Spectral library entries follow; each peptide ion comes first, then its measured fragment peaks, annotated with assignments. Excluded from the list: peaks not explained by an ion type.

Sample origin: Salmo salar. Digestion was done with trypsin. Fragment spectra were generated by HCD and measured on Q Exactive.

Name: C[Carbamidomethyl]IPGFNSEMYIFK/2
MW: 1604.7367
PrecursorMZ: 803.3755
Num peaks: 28
120.0810 212 imm(F)
127.0869 26 internal PG-CO
129.1023 141 y1-H2O
130.0862 76 y1-NH3
133.0429 100 a1
136.0758 181 imm(Y)
147.1129 117 y1
155.0816 130 internal PG
183.1491 31 internal IP-CO
211.1442 23 internal IP
246.1270 999 a2
274.1219 96 b2
276.1711 22 y2-H2O
294.1812 121 y2
302.1485 45 internal PGF
371.1736 24 b3
407.2666 39 y3
416.1932 52 internal PGFN
503.2243 25 internal PGFNS
570.3319 24 y4
632.2684 29 internal PGFNSE
666.8188 183 y11^2
701.3712 36 y5
917.4466 41 y7
1031.4939 41 y8
1178.5509 38 y9
1235.5908 53 y10
1332.6298 116 y11
Assignment confidence: secure, 99%